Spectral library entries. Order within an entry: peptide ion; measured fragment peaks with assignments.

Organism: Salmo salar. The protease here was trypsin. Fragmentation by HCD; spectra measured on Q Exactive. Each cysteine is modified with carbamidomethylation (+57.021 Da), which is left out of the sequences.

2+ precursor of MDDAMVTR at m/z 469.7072
Masse 70.0666 Int. 282
Masse 72.0821 Int. 52 [Imm-V]
Masse 74.0615 Int. 40
Masse 84.0455 Int. 38
Masse 84.0819 Int. 143
Masse 86.0975 Int. 68
Masse 88.0402 Int. 13 [Imm-D]
Masse 92.3623 Int. 27
Masse 101.0715 Int. 11
Masse 102.0560 Int. 16
Masse 104.0434 Int. 13
Masse 104.0537 Int. 999 [Imm-M]
Masse 104.0592 Int. 16
Masse 110.0720 Int. 52
Masse 112.0872 Int. 32 [Imm-R-NH3]
Masse 120.0813 Int. 63
Masse 125.0715 Int. 11
Masse 126.0548 Int. 18
Masse 127.0869 Int. 36
Masse 129.1024 Int. 151
Masse 130.0686 Int. 15
Masse 130.0866 Int. 12
Masse 136.0753 Int. 36
Masse 141.0654 Int. 16
Masse 144.0770 Int. 14
Masse 155.0811 Int. 11
Masse 158.0922 Int. 14 [y1-NH3]
Masse 164.3584 Int. 11
Masse 174.0582 Int. 106
Masse 175.0899 Int. 12
Masse 175.1189 Int. 184 [y1]
Masse 201.0694 Int. 133
Masse 201.1221 Int. 10 [internal VT]
Masse 202.0530 Int. 15
Masse 203.1211 Int. 12
Masse 217.1334 Int. 16
Masse 219.0802 Int. 112 [a2]
Masse 231.0614 Int. 19 [internal DD]
Masse 247.0755 Int. 97 [b2]
Masse 259.1408 Int. 71 [y2-NH3]
Masse 266.1111 Int. 13
Masse 276.1668 Int. 69 [y2]
Masse 302.0995 Int. 68 [internal DDA]
Masse 318.1107 Int. 52 [internal DAM]
Masse 338.1820 Int. 14
Masse 358.2101 Int. 36 [y3-NH3]
Masse 362.1012 Int. 67 [b3]
Masse 375.2362 Int. 96 [y3]
Masse 387.1338 Int. 13
Masse 387.7791 Int. 12
Masse 415.1274 Int. 10 [b4-H2O]
Masse 433.1364 Int. 37 [b4]
Masse 489.2510 Int. 13 [y4-NH3]
Masse 506.2768 Int. 107 [y4]
Masse 577.3143 Int. 172 [y5]
Masse 638.3049 Int. 39
Masse 692.3377 Int. 145 [y6]
Masse 807.3640 Int. 143 [y7]
Assignment confidence: 99%

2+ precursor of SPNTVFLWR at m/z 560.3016
Masse 84.0454 Int. 56
Masse 84.0818 Int. 418
Masse 85.0118 Int. 53
Masse 86.0974 Int. 708 [Imm-L/I]
Masse 87.0563 Int. 524 [Imm-N]
Masse 88.0403 Int. 38
Masse 92.3595 Int. 155
Masse 106.0581 Int. 32
Masse 110.0720 Int. 237
Masse 115.0872 Int. 69
Masse 120.0811 Int. 468 [Imm-F]
Masse 129.1023 Int. 363
Masse 136.0753 Int. 35
Masse 147.1121 Int. 45
Masse 157.0970 Int. 999 [a2]
Masse 159.0913 Int. 196 [Imm-W]
Masse 162.3909 Int. 45
Masse 167.0816 Int. 54 [b2-H2O]
Masse 173.1287 Int. 37 [internal TV-CO]
Masse 175.1190 Int. 464 [y1]
Masse 178.0530 Int. 157
Masse 184.1080 Int. 194 [internal PN-CO]
Masse 185.0921 Int. 449 [b2]
Masse 198.0868 Int. 149 [internal NT-H2O]
Masse 201.1229 Int. 60 [internal TV]
Masse 210.0245 Int. 60
Masse 212.1032 Int. 276 [internal PN]
Masse 216.0982 Int. 56 [internal NT]
Masse 220.9265 Int. 43
Masse 233.1651 Int. 63 [internal FL-CO]
Masse 236.1706 Int. 33
Masse 261.1592 Int. 33 [internal FL]
Masse 281.1230 Int. 55 [b3-H2O]
Masse 282.1074 Int. 41 [b3-NH3]
Masse 295.1396 Int. 127 [internal PNT-H2O]
Masse 297.1551 Int. 50
Masse 301.1675 Int. 36
Masse 313.1501 Int. 74 [internal PNT]
Masse 323.1704 Int. 34
Masse 338.9167 Int. 259
Masse 344.1716 Int. 231 [y2-NH3]
Masse 361.1972 Int. 186 [y2]
Masse 367.1975 Int. 42
Masse 381.9317 Int. 44
Masse 382.1707 Int. 171 [b4-H2O]
Masse 382.9434 Int. 39
Masse 387.7278 Int. 33
Masse 400.1815 Int. 129 [b4]
Masse 436.2209 Int. 36
Masse 457.2513 Int. 54 [y3-NH3]
Masse 474.2808 Int. 296 [y3]
Masse 507.7845 Int. 49 [y8-H2O++]
Masse 508.2797 Int. 67
Masse 542.7861 Int. 37
Masse 551.7888 Int. 61 [prec-NH3++]
Masse 604.3200 Int. 43 [y4-NH3]
Masse 621.3508 Int. 953 [y4]
Masse 650.7529 Int. 36
Masse 720.4186 Int. 450 [y5]
Masse 821.4670 Int. 534 [y6]
Masse 917.4990 Int. 70 [y7-H2O]
Masse 918.4816 Int. 211 [y7-NH3]
Masse 935.5076 Int. 636 [y7]
Masse 943.1021 Int. 39
Assignment confidence: 99%